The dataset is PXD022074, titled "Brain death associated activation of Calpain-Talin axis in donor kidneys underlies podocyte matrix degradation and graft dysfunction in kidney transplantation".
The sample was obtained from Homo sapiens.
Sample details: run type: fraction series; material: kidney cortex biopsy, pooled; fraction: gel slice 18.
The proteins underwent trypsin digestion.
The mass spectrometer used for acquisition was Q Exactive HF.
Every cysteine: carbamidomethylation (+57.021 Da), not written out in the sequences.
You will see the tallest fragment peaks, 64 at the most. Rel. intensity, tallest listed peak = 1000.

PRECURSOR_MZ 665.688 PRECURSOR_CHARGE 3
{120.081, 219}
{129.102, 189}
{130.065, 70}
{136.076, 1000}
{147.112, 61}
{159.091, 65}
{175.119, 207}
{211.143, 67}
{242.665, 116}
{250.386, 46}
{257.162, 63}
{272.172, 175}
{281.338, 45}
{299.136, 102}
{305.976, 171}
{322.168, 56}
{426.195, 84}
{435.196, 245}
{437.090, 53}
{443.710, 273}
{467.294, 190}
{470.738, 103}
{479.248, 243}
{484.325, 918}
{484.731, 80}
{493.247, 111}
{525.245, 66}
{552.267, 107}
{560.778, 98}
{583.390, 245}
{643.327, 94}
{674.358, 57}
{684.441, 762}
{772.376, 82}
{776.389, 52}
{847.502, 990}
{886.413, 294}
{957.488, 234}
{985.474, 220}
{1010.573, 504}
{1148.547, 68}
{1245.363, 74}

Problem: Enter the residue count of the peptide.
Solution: Length: 16 residues.

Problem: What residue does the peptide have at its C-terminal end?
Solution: The residue is arginine (R).

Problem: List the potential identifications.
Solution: KRGWDENVYYTVPLVR (99%)

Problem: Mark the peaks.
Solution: [(136.076, "imm(Y)"), (847.502, "y7"), (484.325, "y4"), (684.441, "y6"), (1010.573, "y8"), (886.413, "b7"), (443.710, "b7(2+)"), (435.196, "b7-NH3(2+)"), (583.390, "y5"), (957.488, "a8"), (985.474, "b8"), (175.119, "y1"), (467.294, "y4-NH3"), (242.665, "y4(2+)"), (493.247, "b8(2+)"), (643.327, "b5"), (772.376, "b6"), (484.731, "b8-NH3(2+)"), (1148.547, "b9"), (211.143, "int(PL)"), (159.091, "imm(W)"), (257.162, "y2-NH3"), (322.168, "b5(2+)")]

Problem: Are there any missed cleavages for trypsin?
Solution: Missed sites: 2, after K1 and R2.

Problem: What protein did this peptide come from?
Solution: Protein NipSnap homolog 1 (NIPSNAP1, Q9BPW8), residues 253 to 268.

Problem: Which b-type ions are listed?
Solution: b5, b6, b7, b8 and b9.